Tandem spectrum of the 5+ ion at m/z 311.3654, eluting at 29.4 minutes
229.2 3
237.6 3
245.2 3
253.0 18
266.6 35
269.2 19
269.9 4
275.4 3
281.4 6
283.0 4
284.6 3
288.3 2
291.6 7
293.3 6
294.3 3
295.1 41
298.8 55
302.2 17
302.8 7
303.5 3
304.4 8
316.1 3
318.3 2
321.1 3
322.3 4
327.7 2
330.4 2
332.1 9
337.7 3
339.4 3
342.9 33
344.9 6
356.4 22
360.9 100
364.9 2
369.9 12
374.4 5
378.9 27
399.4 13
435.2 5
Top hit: LDHKFDLM(ox)YAKR (98%)
Modified residues: oxidation on M8 | Theoretical neutral mass: 1551.7868 Da | Mass error: +2.5 ppm | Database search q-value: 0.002 | Measured neutral mass: 1551.791 Da | Residues whose order the peaks leave open: L1-D2, H3-D6, A10-R12
Annotated peaks: 266.6 -> y6+++; 342.9 -> y5++; 378.9 -> b6++; 269.2 -> y4++; 253.0 -> b6+++; 399.4 -> y6++; 369.9 -> b6-H2O++; 374.4 -> y3; 229.2 -> b2

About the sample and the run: Origin (species): Magallana gigas. Sample details: material: gill mitochondria. The sample was digested using trypsin. The method of fragmentation was CID. Low-resolution MS/MS; allow 0.5 m/z on fragment masses.